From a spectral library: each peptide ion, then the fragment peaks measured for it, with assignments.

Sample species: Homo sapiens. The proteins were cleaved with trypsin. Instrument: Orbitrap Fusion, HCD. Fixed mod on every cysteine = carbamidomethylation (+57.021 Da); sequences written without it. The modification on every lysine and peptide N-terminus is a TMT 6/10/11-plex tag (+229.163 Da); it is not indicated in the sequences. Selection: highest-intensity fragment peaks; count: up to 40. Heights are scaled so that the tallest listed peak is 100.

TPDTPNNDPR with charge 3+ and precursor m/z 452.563
(158.092 5) (y1-NH3)
(175.119 21) (y1)
(200.641 7)
(212.102 6) (int PN)
(226.255 2)
(226.285 2)
(230.170 17) (cleaved tag)
(248.182 3)
(254.160 2) (y2-H2O)
(255.144 7) (y2-NH3)
(272.171 100) (y2)
(287.193 2)
(299.675 4)
(303.222 15) (a1)
(326.147 2) (int PNN)
(331.217 27) (b1)
(348.201 4)
(402.789 29)
(416.739 11)
(424.144 2)
(430.304 2)
(441.172 7) (int PNND)
(443.791 3)
(471.314 3)
(543.297 41) (b3)
(582.337 3)
(600.321 5)
(601.342 3)
(615.285 5) (y5)
(616.350 4) (a4)
(626.340 2) (b4-H2O)
(644.343 10) (b4)
(646.450 2)
(647.446 3)
(648.446 4)
(712.341 6) (y6)
(746.460 7)
(748.457 9)
(749.471 6)
(750.465 5)
Confidence: near certain